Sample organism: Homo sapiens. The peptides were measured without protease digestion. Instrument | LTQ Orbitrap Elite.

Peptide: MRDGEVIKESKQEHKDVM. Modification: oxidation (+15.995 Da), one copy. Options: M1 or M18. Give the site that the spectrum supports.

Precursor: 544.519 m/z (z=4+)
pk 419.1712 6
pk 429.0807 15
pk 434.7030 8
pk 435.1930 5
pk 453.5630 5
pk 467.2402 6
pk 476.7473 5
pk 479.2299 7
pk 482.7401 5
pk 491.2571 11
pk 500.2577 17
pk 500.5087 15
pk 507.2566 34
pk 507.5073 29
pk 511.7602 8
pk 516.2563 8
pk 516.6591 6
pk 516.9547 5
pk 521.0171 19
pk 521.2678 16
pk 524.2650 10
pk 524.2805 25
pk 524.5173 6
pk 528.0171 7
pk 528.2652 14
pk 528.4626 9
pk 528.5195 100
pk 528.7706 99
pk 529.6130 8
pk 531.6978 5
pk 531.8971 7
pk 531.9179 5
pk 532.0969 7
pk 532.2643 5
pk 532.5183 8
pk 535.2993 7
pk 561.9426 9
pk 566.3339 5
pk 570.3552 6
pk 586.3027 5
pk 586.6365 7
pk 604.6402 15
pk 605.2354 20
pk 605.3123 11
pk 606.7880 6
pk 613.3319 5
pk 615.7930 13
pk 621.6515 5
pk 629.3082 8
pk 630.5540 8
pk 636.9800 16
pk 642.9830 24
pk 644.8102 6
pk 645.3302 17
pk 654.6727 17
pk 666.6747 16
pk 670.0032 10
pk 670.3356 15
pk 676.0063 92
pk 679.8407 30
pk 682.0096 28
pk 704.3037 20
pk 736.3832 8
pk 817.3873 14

The modification is on M1: M(ox)RDGEVIKESKQEHKDVM. Fits M1, not M18: y(13)+++ at 524.2805, b(17)+++ at 676.0063 and y(11)++ at 679.8407.

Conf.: very strong
Marked peaks:
precursor-CH4SO++++	528.5195
precursor-CH4SO++++ M+1	528.7706
b(17)+++	676.0063
y(11)++	679.8407
y(13)+++	524.2805
b(16)+++	642.9830
b(6)	704.3037
b(5)	605.2354
b(11)++	645.3302
b(15)+++	604.6402
b(7)	817.3873
y(10)++	615.7930
y(12)+++	491.2571
b(14)+++	561.9426
b(13)+++	516.2563
y(7)-H2O++	434.7030
y(12)++	736.3832
y(5)	629.3082
y(15)+++ M+1	586.6365
y(10)-H2O++	606.7880
b(3)	419.1712
y(7)-NH3++	435.1930
y(11)+++	453.5630
y(15)+++	586.3027